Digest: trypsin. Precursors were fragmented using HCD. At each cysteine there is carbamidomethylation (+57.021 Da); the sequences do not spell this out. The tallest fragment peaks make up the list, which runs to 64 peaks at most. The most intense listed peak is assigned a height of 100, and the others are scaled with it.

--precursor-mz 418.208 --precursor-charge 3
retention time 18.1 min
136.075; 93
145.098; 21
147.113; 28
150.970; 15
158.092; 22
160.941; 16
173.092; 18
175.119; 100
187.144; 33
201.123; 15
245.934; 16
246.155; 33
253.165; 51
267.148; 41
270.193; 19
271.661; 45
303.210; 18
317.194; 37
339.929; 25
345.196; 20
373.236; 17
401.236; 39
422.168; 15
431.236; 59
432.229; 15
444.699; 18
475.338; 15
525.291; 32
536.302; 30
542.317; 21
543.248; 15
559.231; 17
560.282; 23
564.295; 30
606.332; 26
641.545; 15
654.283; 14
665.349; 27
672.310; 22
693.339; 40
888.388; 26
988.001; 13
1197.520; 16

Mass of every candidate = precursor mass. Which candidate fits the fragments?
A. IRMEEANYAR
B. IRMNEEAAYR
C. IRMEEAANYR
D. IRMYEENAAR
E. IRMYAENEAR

Candidate D, IRMYEENAAR. Matched b and y ion counts: 5 for A, 4 for B, 4 for C, 10 for D and 6 for E.

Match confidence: 99%
Fragment annotation: 175.119 (y1+), 246.155 (y2+), 317.194 (y3+), 431.236 (y4+), 560.282 (y5+), 270.193 (b2+), 401.236 (b3+), 201.123 (b3++), 564.295 (b4+), 693.339 (b5+), 158.092 (y1-NH3+), 543.248 (y5-NH3+), 253.165 (b2-NH3+), 373.236 (a3+), 536.302 (a4+), 665.349 (a5+), 136.075 (imm. Y)